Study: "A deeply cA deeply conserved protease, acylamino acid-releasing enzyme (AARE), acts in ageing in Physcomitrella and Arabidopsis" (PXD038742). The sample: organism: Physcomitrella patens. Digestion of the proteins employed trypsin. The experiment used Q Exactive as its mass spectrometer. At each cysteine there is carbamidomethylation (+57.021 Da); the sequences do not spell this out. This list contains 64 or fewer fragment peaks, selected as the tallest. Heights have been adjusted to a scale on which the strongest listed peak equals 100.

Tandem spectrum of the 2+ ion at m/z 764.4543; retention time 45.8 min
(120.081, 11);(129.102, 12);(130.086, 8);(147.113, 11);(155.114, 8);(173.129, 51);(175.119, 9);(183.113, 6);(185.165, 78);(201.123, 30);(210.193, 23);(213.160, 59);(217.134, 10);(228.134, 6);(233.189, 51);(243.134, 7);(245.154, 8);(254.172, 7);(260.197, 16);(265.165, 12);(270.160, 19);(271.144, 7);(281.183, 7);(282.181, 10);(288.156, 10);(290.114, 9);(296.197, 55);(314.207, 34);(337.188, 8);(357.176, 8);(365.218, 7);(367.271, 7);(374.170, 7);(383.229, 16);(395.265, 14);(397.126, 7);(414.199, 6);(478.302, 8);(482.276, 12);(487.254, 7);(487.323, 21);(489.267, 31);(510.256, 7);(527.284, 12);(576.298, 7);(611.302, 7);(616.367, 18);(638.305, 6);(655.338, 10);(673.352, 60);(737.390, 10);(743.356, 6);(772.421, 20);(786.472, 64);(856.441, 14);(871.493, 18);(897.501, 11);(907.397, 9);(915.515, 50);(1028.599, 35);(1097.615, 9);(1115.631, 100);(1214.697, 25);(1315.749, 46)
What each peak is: 129.102 y1-H2O; 130.086 y1-NH3; 147.113 y1; 173.129 internal-VT-CO; 183.113 internal-VT-H2O; 185.165 a2; 201.123 internal-VT; 213.160 b2; 228.134 internal-NI; 243.134 internal-LE; 260.197 y2; 288.156 internal-TVS; 296.197 b3-H2O; 314.207 b3; 357.176 internal-LEN; 395.265 b4-H2O; 414.199 internal-GLEN; 487.323 y4; 616.367 y5; 786.472 y7; 897.501 y8-H2O; 915.515 y8; 1028.599 y9; 1097.615 y10-H2O; 1115.631 y10; 1214.697 y11; 1315.749 y12
Interpretation: IVTVSLEGLENILK, probability 0.99
Modified residues: none; Elemental formula: C69H122N16O22; Calculated mass: 1526.8920 Da; Intensity explained: 62%; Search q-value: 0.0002; Neutral mass: 1526.894 Da; Order not fixed by the main ion series: I1-V2, G8-L9, N11-I12